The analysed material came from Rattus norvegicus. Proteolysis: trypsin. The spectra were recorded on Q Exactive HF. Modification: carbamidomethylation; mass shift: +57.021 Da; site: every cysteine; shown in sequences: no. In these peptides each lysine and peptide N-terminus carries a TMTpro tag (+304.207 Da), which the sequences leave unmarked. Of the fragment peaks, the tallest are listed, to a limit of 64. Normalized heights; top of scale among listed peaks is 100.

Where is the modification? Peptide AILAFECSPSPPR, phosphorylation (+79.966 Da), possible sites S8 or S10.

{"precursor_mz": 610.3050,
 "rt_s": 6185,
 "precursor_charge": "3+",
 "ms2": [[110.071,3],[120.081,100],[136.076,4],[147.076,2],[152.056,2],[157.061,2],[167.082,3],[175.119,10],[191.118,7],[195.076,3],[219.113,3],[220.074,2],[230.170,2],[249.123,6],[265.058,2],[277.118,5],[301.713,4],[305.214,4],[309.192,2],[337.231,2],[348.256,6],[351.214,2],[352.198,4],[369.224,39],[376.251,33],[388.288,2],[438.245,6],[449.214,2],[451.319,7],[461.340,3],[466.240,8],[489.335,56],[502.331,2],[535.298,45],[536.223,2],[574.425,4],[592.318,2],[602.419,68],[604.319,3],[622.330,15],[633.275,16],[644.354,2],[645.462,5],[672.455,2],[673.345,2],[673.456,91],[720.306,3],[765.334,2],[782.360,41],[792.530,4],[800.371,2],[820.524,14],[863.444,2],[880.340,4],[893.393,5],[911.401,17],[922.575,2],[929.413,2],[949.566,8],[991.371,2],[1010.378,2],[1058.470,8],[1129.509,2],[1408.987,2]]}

Site = S10; peptide = AILAFECSPS[Phospho]PPR. Agreement with y4 at 536.223 and y5 at 633.275 is found for S10 but not for S8.

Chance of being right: 99%
What each peak is: 175.12 (y1), 369.22 (y3), 536.22 (y4), 633.28 (y5), 720.31 (y6), 880.34 (y7), 376.25 (b1), 489.34 (b2), 602.42 (b3), 673.46 (b4), 820.52 (b5), 949.57 (b6), 351.21 (y3-H2O), 352.20 (y3-NH3), 438.25 (y4-H3PO4), 535.30 (y5-H3PO4), 622.33 (y6-H3PO4), 782.36 (y7-H3PO4), 911.40 (y8-H3PO4), 991.37 (y8-H2O), 1058.47 (y9-H3PO4), 1129.51 (y10-H3PO4), 348.26 (a1), 461.34 (a2), 574.43 (a3), 645.46 (a4), 792.53 (a5), 191.12 (AF-CO internal), 219.11 (AF internal), 249.12 (FE-CO internal), 265.06 (PS[Phospho] internal), 277.12 (FE internal), 120.08 (imm F), 305.21 (whole tag)